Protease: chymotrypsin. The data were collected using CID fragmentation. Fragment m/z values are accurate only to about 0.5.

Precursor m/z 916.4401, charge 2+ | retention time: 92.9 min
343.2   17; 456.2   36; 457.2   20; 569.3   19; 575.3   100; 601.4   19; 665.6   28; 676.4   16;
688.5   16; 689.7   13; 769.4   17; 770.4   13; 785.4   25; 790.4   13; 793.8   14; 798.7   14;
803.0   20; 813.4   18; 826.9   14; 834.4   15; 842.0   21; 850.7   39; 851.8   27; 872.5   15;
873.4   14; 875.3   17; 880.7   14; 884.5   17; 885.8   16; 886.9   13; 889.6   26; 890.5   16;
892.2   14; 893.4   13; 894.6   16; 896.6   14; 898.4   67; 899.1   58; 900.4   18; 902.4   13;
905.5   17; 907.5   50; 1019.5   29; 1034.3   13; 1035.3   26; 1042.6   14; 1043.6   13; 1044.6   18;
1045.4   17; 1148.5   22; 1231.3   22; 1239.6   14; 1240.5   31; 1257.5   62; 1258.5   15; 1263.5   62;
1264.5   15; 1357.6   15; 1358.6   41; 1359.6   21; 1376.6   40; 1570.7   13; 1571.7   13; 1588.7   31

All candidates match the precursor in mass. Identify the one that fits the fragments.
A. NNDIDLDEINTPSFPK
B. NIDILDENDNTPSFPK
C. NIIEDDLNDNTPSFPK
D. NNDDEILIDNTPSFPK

Answer: B
b and y ion matches: 8 for A, 17 for B, 10 for C and 7 for D.

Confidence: 99%
Interpreted peaks: 575.3 y_5; 1257.5 b_11; 1263.5 y_11; 907.5 parent-H2O^2; 1376.6 y_12; 456.2 b_4; 1588.7 b_14; 1240.5 b_11-NH3; 1019.5 y_9; 785.4 a_7; 1148.5 y_10; 803.0 y_14^2; 569.3 b_5; 813.4 b_7; 343.2 b_3; 905.5 y_8; 676.4 y_6; 1258.5 b_11 13C; 1264.5 y_11 13C; 1239.6 b_11-H2O; 790.4 y_7; 1570.7 b_14-H2O